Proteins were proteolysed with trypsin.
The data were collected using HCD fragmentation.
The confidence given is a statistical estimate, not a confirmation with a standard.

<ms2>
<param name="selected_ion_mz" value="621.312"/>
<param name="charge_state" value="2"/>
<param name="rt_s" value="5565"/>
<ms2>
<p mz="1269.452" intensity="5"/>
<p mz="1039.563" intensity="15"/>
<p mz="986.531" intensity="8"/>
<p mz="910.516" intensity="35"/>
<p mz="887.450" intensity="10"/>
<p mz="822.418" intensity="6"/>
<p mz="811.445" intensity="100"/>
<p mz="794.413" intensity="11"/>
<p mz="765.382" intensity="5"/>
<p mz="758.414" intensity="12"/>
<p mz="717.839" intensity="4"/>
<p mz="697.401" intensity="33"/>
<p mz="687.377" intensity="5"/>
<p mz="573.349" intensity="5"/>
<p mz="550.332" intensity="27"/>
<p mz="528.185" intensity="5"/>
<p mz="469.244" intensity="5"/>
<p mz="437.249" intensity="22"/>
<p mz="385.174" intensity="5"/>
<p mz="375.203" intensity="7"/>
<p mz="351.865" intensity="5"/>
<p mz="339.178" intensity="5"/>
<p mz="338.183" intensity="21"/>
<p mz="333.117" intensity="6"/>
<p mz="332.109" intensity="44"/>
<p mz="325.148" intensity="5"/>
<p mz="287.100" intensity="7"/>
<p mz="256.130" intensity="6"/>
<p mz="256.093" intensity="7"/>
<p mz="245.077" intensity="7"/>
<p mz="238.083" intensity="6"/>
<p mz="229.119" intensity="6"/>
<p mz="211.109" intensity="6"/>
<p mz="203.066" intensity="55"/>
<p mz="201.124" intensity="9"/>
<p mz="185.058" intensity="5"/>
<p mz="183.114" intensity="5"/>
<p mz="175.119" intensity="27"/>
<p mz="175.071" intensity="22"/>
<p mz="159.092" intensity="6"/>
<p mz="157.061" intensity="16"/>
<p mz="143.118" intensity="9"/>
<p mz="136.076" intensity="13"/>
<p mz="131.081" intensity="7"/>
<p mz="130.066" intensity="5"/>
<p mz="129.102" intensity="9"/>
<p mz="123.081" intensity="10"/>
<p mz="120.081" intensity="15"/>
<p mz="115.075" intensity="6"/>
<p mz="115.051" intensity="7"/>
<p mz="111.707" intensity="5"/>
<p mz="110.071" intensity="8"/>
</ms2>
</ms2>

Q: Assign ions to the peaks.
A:
  811.445 y6
  203.066 b2
  332.109 b3
  910.516 y7
  697.401 y5
  175.119 y1
  550.332 y4
  175.071 a2
  437.249 y3
  338.183 y2
  1039.563 y8
  120.081 imm(F)
  136.076 imm(Y)
  794.413 y6-NH3
  201.124 EV-CO internal
  245.077 DE internal
  375.203 NFL internal
  229.119 EV internal
  211.109 EV-H2O internal
  528.185 b5-NH3
  185.058 b2-H2O

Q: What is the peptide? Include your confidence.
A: SDEVNFLVYR (99%)

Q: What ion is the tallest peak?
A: At m/z 811.445 the ion is y6, which denotes the last 6 residues (NFLVYR), charge 1+.

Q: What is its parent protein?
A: F-box-like/WD repeat-containing protein TBL1X (Tbl1x, Q9QXE7), residues 5 to 14 (not unique: other genes encoding it, 1).

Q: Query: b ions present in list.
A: b2 and b3.

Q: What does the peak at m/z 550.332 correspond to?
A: At m/z 550.332 the ion is y4, which denotes the last 4 residues (LVYR), charge 1+.